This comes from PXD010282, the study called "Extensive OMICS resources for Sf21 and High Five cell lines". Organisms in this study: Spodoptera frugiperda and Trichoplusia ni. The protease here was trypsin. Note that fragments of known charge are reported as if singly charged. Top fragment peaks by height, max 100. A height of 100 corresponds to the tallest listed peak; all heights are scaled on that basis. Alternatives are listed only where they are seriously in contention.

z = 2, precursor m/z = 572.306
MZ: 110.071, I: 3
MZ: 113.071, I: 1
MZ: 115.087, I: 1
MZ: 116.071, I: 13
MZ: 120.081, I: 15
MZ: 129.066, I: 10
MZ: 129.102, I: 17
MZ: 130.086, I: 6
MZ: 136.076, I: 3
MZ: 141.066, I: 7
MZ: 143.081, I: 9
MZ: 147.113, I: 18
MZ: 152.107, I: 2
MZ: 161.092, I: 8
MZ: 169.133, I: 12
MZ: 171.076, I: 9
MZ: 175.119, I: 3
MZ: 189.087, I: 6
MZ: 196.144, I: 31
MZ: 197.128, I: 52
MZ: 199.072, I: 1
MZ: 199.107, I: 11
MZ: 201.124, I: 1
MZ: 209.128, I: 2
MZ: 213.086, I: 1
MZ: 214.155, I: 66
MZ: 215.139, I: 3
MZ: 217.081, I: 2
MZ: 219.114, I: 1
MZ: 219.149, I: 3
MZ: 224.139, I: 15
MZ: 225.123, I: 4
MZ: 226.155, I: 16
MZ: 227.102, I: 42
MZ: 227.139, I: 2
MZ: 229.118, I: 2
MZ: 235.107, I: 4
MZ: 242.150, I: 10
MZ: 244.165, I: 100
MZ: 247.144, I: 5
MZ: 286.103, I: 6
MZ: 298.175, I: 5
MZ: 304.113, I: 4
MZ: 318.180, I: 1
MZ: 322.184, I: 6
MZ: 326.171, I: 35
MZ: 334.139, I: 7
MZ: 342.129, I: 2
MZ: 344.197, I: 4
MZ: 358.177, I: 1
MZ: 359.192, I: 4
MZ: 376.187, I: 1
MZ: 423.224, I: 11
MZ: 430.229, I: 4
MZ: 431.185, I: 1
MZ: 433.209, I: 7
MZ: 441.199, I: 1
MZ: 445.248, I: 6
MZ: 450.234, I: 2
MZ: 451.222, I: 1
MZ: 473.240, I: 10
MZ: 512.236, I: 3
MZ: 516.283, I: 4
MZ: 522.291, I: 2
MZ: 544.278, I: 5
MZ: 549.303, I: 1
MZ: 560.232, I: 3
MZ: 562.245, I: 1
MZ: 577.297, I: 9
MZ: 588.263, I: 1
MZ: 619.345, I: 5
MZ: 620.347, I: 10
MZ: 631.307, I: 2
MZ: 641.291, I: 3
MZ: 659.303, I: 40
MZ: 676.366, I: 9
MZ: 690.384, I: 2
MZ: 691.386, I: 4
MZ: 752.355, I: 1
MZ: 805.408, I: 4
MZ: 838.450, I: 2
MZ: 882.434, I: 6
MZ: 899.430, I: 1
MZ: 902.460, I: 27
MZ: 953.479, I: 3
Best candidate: QLPEVFADPK
Confidence in the match: 99%
Modifications: none
Share of listed intensity explained: 56%
Neutral mass: 1142.597 Da
Order not shown by the fragments: Q1-L2
Explained peaks: 120.081 [imm. F] | 129.102 [y1-H2O] | 130.086 [y1-NH3] | 147.113 [y1] | 214.155 [a2] | 224.139 [b2-H2O] | 225.123 [b2-NH3] | 226.155 [y2-H2O] | 227.139 [y2-NH3] | 242.150 [b2] | 244.165 [y2] | 318.180 [VFA internal] | 326.171 [PEV internal] | 334.139 [FAD internal] | 358.177 [EVF-H2O internal] | 359.192 [y3] | 376.187 [EVF internal] | 430.229 [y4] | 433.209 [VFAD internal] | 450.234 [b4-H2O] | 451.222 [b4-NH3] | 473.240 [PEVF internal] | 544.278 [PEVFA internal] | 549.303 [b5-H2O] | 577.297 [y5] | 659.303 [PEVFAD internal] | 676.366 [y6] | 805.408 [y7] | 882.434 [b8-H2O] | 902.460 [y8]